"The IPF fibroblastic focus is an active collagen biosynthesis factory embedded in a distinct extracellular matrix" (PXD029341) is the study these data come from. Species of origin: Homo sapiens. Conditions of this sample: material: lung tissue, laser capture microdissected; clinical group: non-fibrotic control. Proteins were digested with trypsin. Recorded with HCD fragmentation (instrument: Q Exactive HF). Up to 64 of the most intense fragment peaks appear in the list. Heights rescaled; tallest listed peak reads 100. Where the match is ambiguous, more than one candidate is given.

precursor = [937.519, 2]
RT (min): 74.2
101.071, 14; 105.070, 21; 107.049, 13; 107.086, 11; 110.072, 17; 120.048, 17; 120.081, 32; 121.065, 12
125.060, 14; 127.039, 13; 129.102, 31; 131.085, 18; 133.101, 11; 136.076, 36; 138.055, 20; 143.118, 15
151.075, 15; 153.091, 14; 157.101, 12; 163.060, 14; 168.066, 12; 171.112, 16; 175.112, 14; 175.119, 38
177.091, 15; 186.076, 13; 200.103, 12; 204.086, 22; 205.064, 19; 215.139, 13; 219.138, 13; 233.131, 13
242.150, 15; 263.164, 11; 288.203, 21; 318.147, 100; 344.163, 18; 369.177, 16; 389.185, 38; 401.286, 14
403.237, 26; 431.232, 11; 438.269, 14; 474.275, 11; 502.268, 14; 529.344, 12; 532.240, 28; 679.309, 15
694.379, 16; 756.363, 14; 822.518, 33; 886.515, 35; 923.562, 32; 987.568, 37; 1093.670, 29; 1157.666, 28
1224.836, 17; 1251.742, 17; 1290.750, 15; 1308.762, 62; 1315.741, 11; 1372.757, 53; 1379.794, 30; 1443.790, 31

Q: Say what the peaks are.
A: 175.119 -> y1 +R, 288.203 -> y2 +I, 401.286 -> y3 +L, 529.344 -> y4 +Q, 886.515 -> y7 +PM[Oxidation]L, 987.568 -> y8 +T, 1157.666 -> y10 +GI, 1315.741 -> y12 +GT, 1372.757 -> y13 +G, 1443.790 -> y14 +A, 171.112 -> b2 +LG, 318.147 -> b3 +M[Oxidation], 431.232 -> b4 +I, 502.268 -> b5 +A, 822.518 -> y7-CH4SO, 923.562 -> y8-CH4SO, 1093.670 -> y10-CH4SO, 1251.742 -> y12-CH4SO, 1308.762 -> y13-CH4SO, 1379.794 -> y14-CH4SO, 438.269 -> b5-CH4SO, 756.363 -> b9-H2O, 143.118 -> a2, 403.237 -> a4, 474.275 -> a5, 242.150 -> int(IAG), 389.185 -> int(M[Oxidation]LQ), 101.071 -> imm. Q

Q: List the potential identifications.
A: LGM[Oxidation]IAGGTGITPM[Oxidation]LQLIR
Est. probability: 0.99
Close rivals: n/a

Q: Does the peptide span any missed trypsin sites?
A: Missed cleavages: none.